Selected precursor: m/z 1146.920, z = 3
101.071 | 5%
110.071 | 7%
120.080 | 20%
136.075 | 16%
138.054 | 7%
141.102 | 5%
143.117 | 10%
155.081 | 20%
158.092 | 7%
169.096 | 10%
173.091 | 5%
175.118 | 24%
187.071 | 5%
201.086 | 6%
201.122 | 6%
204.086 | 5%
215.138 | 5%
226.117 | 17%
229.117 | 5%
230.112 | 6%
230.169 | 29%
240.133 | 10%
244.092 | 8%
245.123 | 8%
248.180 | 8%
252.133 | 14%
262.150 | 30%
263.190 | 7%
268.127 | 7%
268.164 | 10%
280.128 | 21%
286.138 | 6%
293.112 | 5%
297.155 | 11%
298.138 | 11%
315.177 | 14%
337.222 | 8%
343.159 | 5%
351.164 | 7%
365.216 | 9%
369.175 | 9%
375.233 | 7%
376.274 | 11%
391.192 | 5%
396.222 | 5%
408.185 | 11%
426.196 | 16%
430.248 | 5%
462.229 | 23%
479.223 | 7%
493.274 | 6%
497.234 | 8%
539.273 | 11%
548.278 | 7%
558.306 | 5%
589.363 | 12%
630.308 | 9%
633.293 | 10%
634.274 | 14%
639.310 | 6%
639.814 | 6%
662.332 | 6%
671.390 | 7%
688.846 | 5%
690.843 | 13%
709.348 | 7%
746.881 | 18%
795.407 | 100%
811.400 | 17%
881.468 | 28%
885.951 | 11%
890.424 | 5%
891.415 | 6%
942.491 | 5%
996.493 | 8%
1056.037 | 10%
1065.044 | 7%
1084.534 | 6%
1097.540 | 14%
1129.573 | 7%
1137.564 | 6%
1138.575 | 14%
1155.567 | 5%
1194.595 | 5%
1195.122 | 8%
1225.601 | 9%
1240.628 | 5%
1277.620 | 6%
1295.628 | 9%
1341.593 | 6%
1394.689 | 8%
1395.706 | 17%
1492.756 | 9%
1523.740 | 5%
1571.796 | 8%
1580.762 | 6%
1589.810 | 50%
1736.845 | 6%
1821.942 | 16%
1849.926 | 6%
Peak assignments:
101.071  immonium Q
136.075  immonium Y
141.102  PA-CO internal
155.081  PG internal
158.092  y1-NH3
169.096  PA internal
173.091  a2
175.118  y1
187.071  EG internal
201.086  b2
201.122  TV internal
215.138  TL internal
226.117  PAG internal
229.117  VE internal
230.112  QT internal
245.123  y2-NH3
252.133  PPG internal
262.150  y2
268.127  VEG-H2O internal
268.164  GIP internal
280.128  b3-H2O
286.138  VEG internal
293.112  YE internal
297.155  PAGA internal
298.138  b3
315.177  GTR internal
343.159  EGVG internal
351.164  b4-H2O
365.216  GIPP internal
369.175  b4
375.233  y3
396.222  PGLQ internal
408.185  b5-H2O
426.196  b5
479.223  b6-H2O
493.274  PPGLQ internal
497.234  b6
589.363  y5
639.310  b15-H2O^2+
639.814  b15-H2O^2+ M+1
688.846  b16-H2O^2+
746.881  y13^2+
795.407  y14^2+
811.400  b9
881.468  y7
996.493  y8
1097.540  y9
1137.564  b13
1225.601  y10
1277.620  b15-H2O
1295.628  b15
1394.689  b16
1395.706  y12
1492.756  y13
1523.740  b17
1571.796  y14-H2O
1580.762  b18
1589.810  y14
1736.845  b20
1821.942  a21
1849.926  b21
Top candidate: (+42.01)-GTPAGAGTRPTGAGTVEGVGIPPGLQTDYETLLSR
Probability correct: 99%
Alternatives: none in contention
Modifications: acetylation on the N-terminus; Molecular formula: C148H240N42O52; Monoisotopic mass: 3437.7427 Da; Matched intensity: 68%; Bonds covered: 23 of 34; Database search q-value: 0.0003; Organism: Mus musculus

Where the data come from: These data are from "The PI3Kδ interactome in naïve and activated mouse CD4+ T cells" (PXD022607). Sample source (organism): Mus musculus. Sample details: material: CD4+ T cell blasts; extract: streptavidin affinity purification; mixed: p110δ-AviTag vs control pull-down, unstimulated vs TCR-stimulated. The protein sample was treated with trypsin for digestion. Fragmentation was carried out by HCD, with Q Exactive Plus as the instrument.